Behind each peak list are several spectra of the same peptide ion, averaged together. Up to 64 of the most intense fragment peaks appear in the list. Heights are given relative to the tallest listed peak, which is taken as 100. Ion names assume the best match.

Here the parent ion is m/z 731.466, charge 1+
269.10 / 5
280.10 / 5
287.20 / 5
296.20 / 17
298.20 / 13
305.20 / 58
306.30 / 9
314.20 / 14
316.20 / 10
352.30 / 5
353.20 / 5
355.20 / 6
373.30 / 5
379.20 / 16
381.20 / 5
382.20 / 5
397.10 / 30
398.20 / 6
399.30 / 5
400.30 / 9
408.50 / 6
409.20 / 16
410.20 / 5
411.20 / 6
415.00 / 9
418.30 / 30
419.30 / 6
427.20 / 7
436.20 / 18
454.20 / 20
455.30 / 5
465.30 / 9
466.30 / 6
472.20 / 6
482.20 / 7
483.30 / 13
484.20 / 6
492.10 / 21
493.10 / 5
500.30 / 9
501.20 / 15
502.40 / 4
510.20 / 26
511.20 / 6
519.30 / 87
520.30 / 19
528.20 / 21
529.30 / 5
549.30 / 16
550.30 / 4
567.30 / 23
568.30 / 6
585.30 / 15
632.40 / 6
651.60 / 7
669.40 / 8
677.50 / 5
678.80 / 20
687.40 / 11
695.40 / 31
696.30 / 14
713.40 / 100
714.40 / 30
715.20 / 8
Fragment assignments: 713.40 precursor-H2O | 519.30 y5 | 305.20 y3 | 418.30 y4 | 567.30 b6-H2O | 520.30 y5 isotope | 409.20 b4-H2O | 585.30 b6 | 314.20 b3 | 500.30 a5 | 568.30 b6-H2O isotope | 419.30 y4 isotope | 410.20 b4-H2O isotope
Proposed sequence: VITLTGK
Match confidence: 0.99
Next best: nothing close
Cleavages seen: 4 of 6
Protein match: Phosphoheptose isomerase (gmhA, P63224)

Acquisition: Material from Escherichia coli was analysed. MS/MS fragmentation: CID. Fragment m/z values are accurate only to about 0.5.